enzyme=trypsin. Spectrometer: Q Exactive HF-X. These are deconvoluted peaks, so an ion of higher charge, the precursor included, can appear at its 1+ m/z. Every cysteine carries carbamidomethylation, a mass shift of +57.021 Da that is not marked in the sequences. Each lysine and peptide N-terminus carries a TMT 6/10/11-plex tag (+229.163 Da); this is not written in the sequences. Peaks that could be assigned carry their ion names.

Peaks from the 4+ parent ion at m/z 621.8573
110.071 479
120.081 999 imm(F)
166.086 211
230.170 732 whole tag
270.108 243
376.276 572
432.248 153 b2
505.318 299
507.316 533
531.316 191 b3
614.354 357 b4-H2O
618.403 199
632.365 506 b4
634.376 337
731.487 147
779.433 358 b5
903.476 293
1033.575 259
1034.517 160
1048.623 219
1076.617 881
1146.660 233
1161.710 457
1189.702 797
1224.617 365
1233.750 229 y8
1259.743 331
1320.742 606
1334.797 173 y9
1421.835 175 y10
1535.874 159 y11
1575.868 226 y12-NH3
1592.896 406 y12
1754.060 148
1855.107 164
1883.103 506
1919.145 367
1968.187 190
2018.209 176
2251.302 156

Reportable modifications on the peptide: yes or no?
No.

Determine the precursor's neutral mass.
Neutral mass = 4 × (m/z − 1.00728) = 2483.400 Da.

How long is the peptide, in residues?
18 residues.

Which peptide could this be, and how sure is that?
MAVTFIGNSTAIQELFKR 99%

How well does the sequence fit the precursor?
Compared with the calculated m/z (621.8567), the error amounts to +1.0 ppm.

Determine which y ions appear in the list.
y8, y9, y10, y11 and y12.

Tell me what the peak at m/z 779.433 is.
For m/z 779.433, the assignment is b5: the first 5 residues (MAVTF), charge 1+.

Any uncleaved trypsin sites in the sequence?
The count is 1, after K17.